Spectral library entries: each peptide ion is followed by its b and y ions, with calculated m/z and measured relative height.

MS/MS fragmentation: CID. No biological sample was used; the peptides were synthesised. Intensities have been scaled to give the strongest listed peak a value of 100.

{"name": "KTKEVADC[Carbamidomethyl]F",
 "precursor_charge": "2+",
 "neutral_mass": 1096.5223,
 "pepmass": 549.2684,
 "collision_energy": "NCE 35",
 "mz": [166.086,230.150,244.147,326.117,329.200,358.245,386.714,441.144,466.729,485.221,487.287,512.181,586.356,611.249,657.393,740.292,772.420,868.387,932.451,969.435],
 "ab": [6.06,8.45,0.24,82.91,3.02,7.70,8.80,15.80,57.86,2.50,8.53,20.08,41.14,14.07,34.20,7.64,100.00,14.77,14.60,39.04],
 "ann": ["y1","b2","b4^2","y2","b6^2","b3","b7^2","y3","b8^2","y8^2","b4","y4","b5","y5","b6","y6","b7","y7","b8","y8"]}

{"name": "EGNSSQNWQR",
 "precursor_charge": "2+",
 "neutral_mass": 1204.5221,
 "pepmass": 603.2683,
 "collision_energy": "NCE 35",
 "mz": [175.119,187.071,301.114,303.178,366.183,388.146,453.215,475.178,489.257,510.236,538.747,603.237,603.300,717.280,731.358,818.390,903.359,905.422,1019.465,1031.418,1076.487],
 "ab": [14.69,1.48,7.65,90.87,3.04,10.19,6.23,7.53,100.00,21.92,11.84,0.56,0.56,9.29,70.70,80.42,7.93,33.89,3.98,12.93,3.41],
 "ann": ["y1","b2","b3","y2","y5^2","b4","y7^2","b5","y3","y8^2","y9^2","b6","y4","b7","y5","y6","b8","y7","y8","b9","y9"]}

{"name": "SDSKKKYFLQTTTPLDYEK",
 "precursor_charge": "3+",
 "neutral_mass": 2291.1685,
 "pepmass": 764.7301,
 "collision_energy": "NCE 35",
 "mz": [220.113,276.155,290.098,334.169,337.695,382.695,418.193,419.227,433.219,439.219,483.743,492.761,534.266,546.288,549.303,554.246,598.296,613.332,654.838,663.856,667.330,674.383,714.380,728.372,764.383,809.904,813.430,837.446,865.430,869.972,873.951,927.486,937.999,966.478,984.515,1002.046,1009.017,1045.562,1067.526,1073.539,1097.599,1103.076,1195.584,1225.658,1308.668,1326.705,1427.753,1455.737,1528.801,1618.800],
 "ab": [0.18,4.92,1.36,0.36,0.99,6.32,1.16,1.02,3.01,64.74,4.96,6.92,2.67,5.89,44.77,36.29,5.84,56.16,36.03,78.87,20.10,15.35,50.96,9.06,0.30,7.19,11.68,7.64,81.46,13.88,22.96,73.18,25.31,80.79,14.86,9.78,14.54,10.26,100.00,46.29,19.95,1.42,16.07,7.44,6.66,2.23,0.38,1.83,1.40,1.64],
 "ann": ["y3^2","y2","b3","y5^2","b6^2","y6^2","b4","b7^2","y7^2","y3","y8^2","b8^2","y9^2","b5","b9^2","y4","y10^2","b10^2","y11^2","b11^2","y5","b6","b12^2","y12^2","y6","y13^2","b14^2","b7","y7","b15^2","y14^2","b16^2","y15^2","y8","b8","y16^2","b17^2","y17^2","y9","b18^2","b9","y18^2","y10","b10","y11","b11","b12","y12","b13","y13"]}

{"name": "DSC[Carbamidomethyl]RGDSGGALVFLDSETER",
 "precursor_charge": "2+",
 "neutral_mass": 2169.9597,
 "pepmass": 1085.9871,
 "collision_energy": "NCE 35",
 "mz": [304.162,363.097,405.209,482.183,519.198,534.252,538.725,576.219,588.259,621.284,691.246,697.352,718.335,736.311,775.849,778.278,798.381,819.365,826.892,835.300,849.395,892.321,904.942,934.410,963.358,984.958,996.463,998.931,1175.511,1208.616,1279.653,1322.579,1336.674,1393.696,1435.663,1480.728,1550.690,1652.776,1766.765,1867.813,1968.908],
 "ab": [0.34,0.68,9.07,0.41,4.20,2.34,1.04,22.56,1.73,100.00,56.10,1.72,3.74,7.04,0.34,2.43,2.70,1.79,2.88,5.44,7.20,3.36,4.40,1.04,4.29,2.61,19.08,5.09,14.67,7.57,5.53,5.33,4.15,3.09,18.20,61.38,69.68,9.05,6.13,1.21,0.88],
 "ann": ["y2","b3","y3","b10^2","b4","y4","b11^2","b5","b12^2","y5","b6","y13^2","b14^2","y6","b15^2","b7","y15^2","b16^2","y16^2","b8","y7","b9","y17^2","b18^2","b10","y18^2","y8","b19^2","b12","y10","y11","b13","y12","y13","b14","y14","b15","y16","b17","b18","y18"]}

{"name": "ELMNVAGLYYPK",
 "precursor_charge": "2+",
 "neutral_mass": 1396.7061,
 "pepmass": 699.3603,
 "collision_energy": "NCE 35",
 "mz": [243.134,244.166,370.703,374.174,407.229,455.755,488.217,512.777,570.292,587.286,634.839,658.323,683.376,715.344,740.398,811.435,828.428,910.503,991.492,1024.546,1154.555,1155.587,1251.608,1268.671],
 "ab": [2.39,9.56,0.04,1.40,28.03,0.18,1.96,0.65,33.13,18.97,0.76,8.70,6.02,0.65,47.71,100.00,4.79,13.38,16.98,16.89,13.49,15.94,0.64,0.03],
 "ann": ["b2","y2","y6^2","b3","y3","y8^2","b4","y9^2","y4","b5","y11^2","b6","y5","b7","y6","y7","b8","y8","b9","y9","b10","y10","b11","y11"]}

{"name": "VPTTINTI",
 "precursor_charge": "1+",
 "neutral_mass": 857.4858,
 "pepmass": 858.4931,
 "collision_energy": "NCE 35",
 "mz": [298.176,347.193,399.224,460.277,512.308,561.324,626.351,662.372,727.398,759.425],
 "ab": [6.20,7.39,17.55,11.07,94.73,11.51,100.00,8.81,85.64,48.19],
 "ann": ["b3","y3","b4","y4","b5","y5","b6","y6","b7","y7"]}

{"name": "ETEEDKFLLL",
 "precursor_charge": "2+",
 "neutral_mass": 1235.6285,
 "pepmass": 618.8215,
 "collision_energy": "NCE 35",
 "mz": [231.098,245.186,317.220,358.270,360.140,374.734,439.255,440.190,489.183,496.732,503.776,505.338,553.274,554.300,604.210,633.433,732.305,748.460,877.503,879.373,992.457,1006.546,1105.541,1107.593],
 "ab": [3.09,39.16,0.87,9.72,3.48,2.47,0.37,1.77,12.62,17.43,5.94,12.74,100.00,24.50,14.92,6.76,4.75,9.05,4.61,5.80,55.37,7.40,21.58,1.10],
 "ann": ["b2","y2","y5^2","y3","b3","y6^2","y7^2","b7^2","b4","b8^2","y8^2","y4","b9^2","y9^2","b5","y5","b6","y6","y7","b7","b8","y8","b9","y9"]}